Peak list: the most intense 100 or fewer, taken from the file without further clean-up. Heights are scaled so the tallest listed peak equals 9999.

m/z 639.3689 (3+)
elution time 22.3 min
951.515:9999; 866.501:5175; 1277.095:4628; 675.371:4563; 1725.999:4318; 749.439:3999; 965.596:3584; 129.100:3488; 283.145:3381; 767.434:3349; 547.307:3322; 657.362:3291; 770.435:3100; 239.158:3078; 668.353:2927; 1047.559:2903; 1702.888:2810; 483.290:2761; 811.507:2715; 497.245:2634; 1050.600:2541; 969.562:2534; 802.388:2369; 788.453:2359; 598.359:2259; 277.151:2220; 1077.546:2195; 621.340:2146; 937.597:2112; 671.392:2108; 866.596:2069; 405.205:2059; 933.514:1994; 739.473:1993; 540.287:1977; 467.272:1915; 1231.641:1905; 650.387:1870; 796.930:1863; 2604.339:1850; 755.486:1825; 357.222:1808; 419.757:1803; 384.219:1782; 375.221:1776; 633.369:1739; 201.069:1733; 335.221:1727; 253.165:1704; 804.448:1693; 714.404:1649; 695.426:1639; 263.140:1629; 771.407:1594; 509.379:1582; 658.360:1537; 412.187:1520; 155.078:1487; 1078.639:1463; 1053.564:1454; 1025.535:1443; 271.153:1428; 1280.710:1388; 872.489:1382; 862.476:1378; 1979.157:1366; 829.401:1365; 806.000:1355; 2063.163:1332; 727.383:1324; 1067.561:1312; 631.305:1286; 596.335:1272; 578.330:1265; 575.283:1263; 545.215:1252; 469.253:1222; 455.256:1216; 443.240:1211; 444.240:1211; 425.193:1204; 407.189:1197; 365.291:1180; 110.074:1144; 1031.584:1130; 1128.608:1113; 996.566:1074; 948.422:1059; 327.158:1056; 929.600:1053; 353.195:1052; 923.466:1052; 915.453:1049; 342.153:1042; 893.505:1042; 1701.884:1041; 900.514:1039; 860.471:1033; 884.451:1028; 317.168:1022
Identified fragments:
ion	m/z
y5	547.307
y6 +Q	675.371
y7 +L	788.453
y8 +Y	951.515
y9 +V	1050.600
b3 +GPQ	283.145
b4 +E	412.187
b5 +K	540.287
b7 +KV	767.434
b7 2+	384.219
b8 +V	866.501
b9 +V	965.596
b9 2+	483.290
b13 2+	749.439
b14 2+ +L	806.000
b15 +D	1725.999
y6-H2O	657.362
y7-H2O	770.435
y8-H2O	933.514
y15-H2O 2+	872.489
b7-H2O 2+	375.221
prec-H2O 3+	633.369
y6-H2O 13C	658.360
First choice: GPQEKKVVVYLQKLDTA
Confidence in the match: firm
Modifications: none
Formula: C87H146N22O26
Mass error: +3.7 ppm
Explained intensity: 36%
Cleavages seen: 12 of 16
Protein match: Dipeptidyl peptidase 1 (CTSC, P53634)
Organism: Homo sapiens
Neutral mass: 1915.085 Da
Stretches of unproven order: G1-Q3, K6-V7, T16-A17

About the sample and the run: Organism: Homo sapiens. Experimental condition: run type: fraction series; strain: IHW09043; material: HLA-homozygous B lymphoblastoid cells; medium: RPMI with 15% fetal bovine serum and sodium pyruvate; extract: HLA-DQ-bound peptides (SPVL3 antibody affinity eluate); fraction: RP-HPLC fraction 22. A protease was not used on the sample before the peptides were measured. Measurements were performed with TripleTOF 5600 as the instrument.